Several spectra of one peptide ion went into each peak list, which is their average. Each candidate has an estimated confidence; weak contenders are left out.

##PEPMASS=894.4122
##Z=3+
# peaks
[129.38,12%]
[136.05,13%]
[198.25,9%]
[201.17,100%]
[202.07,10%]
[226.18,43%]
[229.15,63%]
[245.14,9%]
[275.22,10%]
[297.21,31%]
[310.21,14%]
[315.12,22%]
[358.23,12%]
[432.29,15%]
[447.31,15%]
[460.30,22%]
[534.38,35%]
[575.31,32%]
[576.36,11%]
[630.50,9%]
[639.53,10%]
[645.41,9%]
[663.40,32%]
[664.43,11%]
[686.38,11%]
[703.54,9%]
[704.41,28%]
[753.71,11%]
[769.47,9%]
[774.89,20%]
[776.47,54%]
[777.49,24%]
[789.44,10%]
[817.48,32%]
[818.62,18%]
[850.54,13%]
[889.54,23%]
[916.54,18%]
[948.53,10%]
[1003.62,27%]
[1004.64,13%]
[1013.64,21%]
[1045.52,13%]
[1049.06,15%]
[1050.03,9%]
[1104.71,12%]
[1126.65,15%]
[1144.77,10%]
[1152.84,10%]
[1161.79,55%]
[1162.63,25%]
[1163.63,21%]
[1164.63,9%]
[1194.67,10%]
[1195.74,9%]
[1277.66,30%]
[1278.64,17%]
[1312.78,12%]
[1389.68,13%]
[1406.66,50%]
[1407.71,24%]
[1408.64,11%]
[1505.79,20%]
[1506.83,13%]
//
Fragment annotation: 136.05 is Imm-Y, 201.17 is a2, 229.15 is b2, 310.21 is y2, 447.31 is y3, 534.38 is y4, 639.53 is y10 2+, 645.41 is y5-H2O, 663.40 is y5, 664.43 is y5 iso1, 753.71 is y12 2+, 774.89 is y19 3+, 776.47 is y6, 777.49 is y6 iso1, 889.54 is y7, 916.54 is b8-H2O, 1003.62 is y8, 1004.64 is y8 iso1, 1013.64 is y16 2+, 1045.52 is b9-H2O, 1049.06 is y17 2+, 1161.79 is y19 2+, 1163.63 is y9, 1164.63 is y9 iso1, 1277.66 is y10, 1278.64 is y10 iso1, 1389.68 is y11-NH3, 1406.66 is y11, 1407.71 is y11 iso1, 1505.79 is y12, 1506.83 is y12 iso1
Rank 1: N[+0.9840]LMPQAYDELVENC[+57.0215]NILESHYK
Posterior probability: 0.95
Calculated monoisotopic mass: 2680.2149 Da
Intensity explained: 61%
Cleavages seen: 15 of 21
Species: Zea mays

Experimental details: The biological material was derived from Zea mays. Fragmented by HCD. Low-resolution MS/MS; allow 0.5 m/z on fragment masses.